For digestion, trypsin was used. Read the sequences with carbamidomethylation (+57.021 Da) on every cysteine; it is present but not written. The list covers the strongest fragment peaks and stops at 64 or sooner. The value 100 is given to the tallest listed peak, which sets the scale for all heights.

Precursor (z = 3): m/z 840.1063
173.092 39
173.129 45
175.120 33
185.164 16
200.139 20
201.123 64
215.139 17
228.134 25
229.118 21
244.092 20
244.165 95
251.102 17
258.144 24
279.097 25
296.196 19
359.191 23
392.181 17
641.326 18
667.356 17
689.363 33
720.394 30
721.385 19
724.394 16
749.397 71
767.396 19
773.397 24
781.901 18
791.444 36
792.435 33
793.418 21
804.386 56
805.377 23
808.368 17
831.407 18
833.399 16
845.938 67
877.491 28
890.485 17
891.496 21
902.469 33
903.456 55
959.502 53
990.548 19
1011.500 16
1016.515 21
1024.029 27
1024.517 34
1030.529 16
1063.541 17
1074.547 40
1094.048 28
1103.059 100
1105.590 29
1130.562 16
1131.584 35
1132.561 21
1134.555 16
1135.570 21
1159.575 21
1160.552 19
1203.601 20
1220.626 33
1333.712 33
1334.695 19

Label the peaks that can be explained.
175.120 y1 +R, 749.397 y7, 877.491 y8 +K, 1105.590 y10 +DL, 1220.626 y11 +D, 1333.712 y12 +L, 667.356 y12 2+, 845.938 y15 2+ +EDI, 902.469 y16 2+ +I, 959.502 y17 2+ +N, 1024.029 y18 2+ +E, 1074.547 y19 2+ +T, 1103.059 y20 2+ +G, 773.397 y21 3+ +I, 201.123 b2 +LS, 1203.601 y11-NH3, 1094.048 y20-H2O 2+, 296.196 b3-H2O, 173.129 a2, 200.139 int. NI-CO, 228.134 int. NI, 229.118 int. DI, 244.092 int. EN, 258.144 int. SIG, 359.191 int. SIGT

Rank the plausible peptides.
LSIGTENIEDILDDLKGGFEALR
ID confidence: 0.99